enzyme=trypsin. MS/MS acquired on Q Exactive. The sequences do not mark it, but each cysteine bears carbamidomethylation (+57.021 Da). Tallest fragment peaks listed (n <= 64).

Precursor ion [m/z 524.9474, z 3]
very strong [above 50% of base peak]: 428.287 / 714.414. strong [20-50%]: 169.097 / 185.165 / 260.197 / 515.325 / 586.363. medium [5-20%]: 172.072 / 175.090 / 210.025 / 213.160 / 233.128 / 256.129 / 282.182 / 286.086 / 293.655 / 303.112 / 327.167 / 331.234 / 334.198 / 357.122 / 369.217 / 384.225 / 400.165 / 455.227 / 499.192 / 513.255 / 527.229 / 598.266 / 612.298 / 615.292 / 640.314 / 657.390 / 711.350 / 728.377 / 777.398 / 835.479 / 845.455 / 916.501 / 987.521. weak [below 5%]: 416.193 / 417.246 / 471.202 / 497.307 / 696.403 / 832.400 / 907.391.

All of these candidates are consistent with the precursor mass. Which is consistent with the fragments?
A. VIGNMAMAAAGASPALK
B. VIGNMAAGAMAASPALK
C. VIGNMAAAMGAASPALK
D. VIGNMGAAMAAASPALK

Candidate C, VIGNMAAAMGAASPALK. Matched b and y ion counts: 9 for A, 10 for B, 13 for C and 8 for D.

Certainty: 99%
Labelled peaks:
260.197 y2 +LK
331.234 y3 +A
428.287 y4 +P
515.325 y5 +S
586.363 y6 +A
657.390 y7 +A
714.414 y8 +G
845.455 y9 +M
916.501 y10 +A
987.521 y11 +A
213.160 b2 +VI
384.225 b4 +GN
728.377 b8
497.307 y5-H2O
696.403 y8-H2O
640.314 b7-NH3
711.350 b8-NH3
185.165 a2
169.097 PA internal
172.072 GN internal
256.129 ASP internal
282.182 PAL internal
303.112 GNM internal
327.167 AASP internal
416.193 IGNM internal